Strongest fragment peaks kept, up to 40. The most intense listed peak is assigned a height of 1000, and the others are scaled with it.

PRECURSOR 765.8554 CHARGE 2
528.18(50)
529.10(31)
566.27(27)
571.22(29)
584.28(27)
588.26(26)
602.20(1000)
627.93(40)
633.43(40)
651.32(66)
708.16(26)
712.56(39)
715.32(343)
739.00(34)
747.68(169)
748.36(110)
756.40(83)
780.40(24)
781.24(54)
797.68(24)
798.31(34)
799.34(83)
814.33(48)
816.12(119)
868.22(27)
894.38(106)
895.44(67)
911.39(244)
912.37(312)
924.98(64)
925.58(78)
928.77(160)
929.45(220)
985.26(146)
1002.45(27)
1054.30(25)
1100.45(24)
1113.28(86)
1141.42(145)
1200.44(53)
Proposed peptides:
  DNTSGAGNVLPDQDK [99%]
PTMs: none
Calculated monoisotopic mass: 1529.6958 Da
Precursor error: +0.3 ppm
From protein: Armadillo/beta-catenin-like repeat family protein, expressed (LOC_Os03g60780, Q852A6)
Protein positions: 258-272
Observed mass: 1529.696 Da
Stretches of unproven order: D1-N2, G5-A6, G7-N8, P11-D12, Q13-K15
Fragment annotation:
528.18(50) "b6-H2O"
529.10(31) "unassigned"
566.27(27) "unassigned"
571.22(29) "unassigned"
584.28(27) "y5-H2O"
588.26(26) "unassigned"
602.20(1000) "y5"
627.93(40) "unassigned"
633.43(40) "unassigned"
651.32(66) "y13++"
708.16(26) "unassigned"
712.56(39) "unassigned"
715.32(343) "y6"
739.00(34) "unassigned"
747.68(169) "unassigned"
748.36(110) "unassigned"
756.40(83) "unassigned"
780.40(24) "unassigned"
781.24(54) "unassigned"
797.68(24) "unassigned"
798.31(34) "b9-H2O"
799.34(83) "b9-NH3"
814.33(48) "y7"
816.12(119) "b9"
868.22(27) "unassigned"
894.38(106) "unassigned"
895.44(67) "unassigned"
911.39(244) "b10-H2O or y8-NH3"
912.37(312) "b10-NH3"
924.98(64) "unassigned"
925.58(78) "unassigned"
928.77(160) "unassigned"
929.45(220) "b10"
985.26(146) "y9"
1002.45(27) "unassigned"
1054.30(25) "unassigned"
1100.45(24) "unassigned"
1113.28(86) "y11"
1141.42(145) "b12"
1200.44(53) "y12"

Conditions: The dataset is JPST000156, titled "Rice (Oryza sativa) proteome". Species sampled: Oryza sativa. Conditions of this sample: material: undifferentiated cultured cells; extract: tryptic digest; fraction: SCX fraction 1. The protein sample was treated with trypsin for digestion. Measured on LTQ Orbitrap. Fragments were measured at unit resolution, so match them within 0.5 m/z.